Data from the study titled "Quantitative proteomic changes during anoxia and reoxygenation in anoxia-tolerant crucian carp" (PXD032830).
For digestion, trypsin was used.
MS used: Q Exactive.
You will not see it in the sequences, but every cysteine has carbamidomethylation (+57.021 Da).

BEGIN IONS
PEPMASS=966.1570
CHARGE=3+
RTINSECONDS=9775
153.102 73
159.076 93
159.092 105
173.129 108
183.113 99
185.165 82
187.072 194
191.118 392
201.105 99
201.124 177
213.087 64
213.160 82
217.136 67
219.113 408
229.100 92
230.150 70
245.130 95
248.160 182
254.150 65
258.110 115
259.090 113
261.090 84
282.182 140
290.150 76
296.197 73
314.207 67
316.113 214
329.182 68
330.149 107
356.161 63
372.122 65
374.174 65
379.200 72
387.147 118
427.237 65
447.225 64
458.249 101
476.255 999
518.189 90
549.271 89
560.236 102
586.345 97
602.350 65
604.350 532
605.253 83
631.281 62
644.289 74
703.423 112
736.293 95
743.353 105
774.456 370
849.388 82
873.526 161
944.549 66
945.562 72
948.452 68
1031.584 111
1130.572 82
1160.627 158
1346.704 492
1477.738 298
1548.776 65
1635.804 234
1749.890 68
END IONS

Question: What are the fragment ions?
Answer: 248.160 = y2 +TK, 379.200 = y3 +M, 476.255 = y4 +P, 604.350 = y5 +K, 703.423 = y6 +V, 774.456 = y7 +A, 873.526 = y8 +V, 944.549 = y9 +A, 1031.584 = y10 +S, 1160.627 = y11 +E, 1346.704 = y13 +GE, 1477.738 = y14 +M, 1548.776 = y15 +A, 1635.804 = y16 +S, 219.113 = b2 +FA, 290.150 = b3 +A, 605.253 = b6 +GEE, 736.293 = b7 +M, 849.388 = b8 +L, 948.452 = b9 +V, 230.150 = y2-H2O, 458.249 = y4-H2O, 586.345 = y5-H2O, 201.105 = b2-H2O, 1130.572 = b11-H2O, 191.118 = a2, 159.076 = SA internal, 173.129 = VT-CO internal, 183.113 = VT-H2O internal, 185.165 = LV-CO internal, 187.072 = GE internal, 201.124 = VT internal, 213.160 = LV internal, 217.136 = ML-CO internal, 229.100 = PM internal, 245.130 = ML internal, 258.110 = AGE internal, 259.090 = EE internal, 261.090 = EM internal, 296.197 = LVT-H2O internal, 314.207 = LVT internal, 316.113 = GEE internal, 329.182 = SAVA internal, 330.149 = PMT internal, 356.161 = EML-H2O internal, 374.174 = EML internal

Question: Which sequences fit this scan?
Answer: FAAGEEMLVTVLSAMGEESAVAVKPMTK
Match probability: 99%
Alternative assignments: none close

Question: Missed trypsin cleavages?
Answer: None.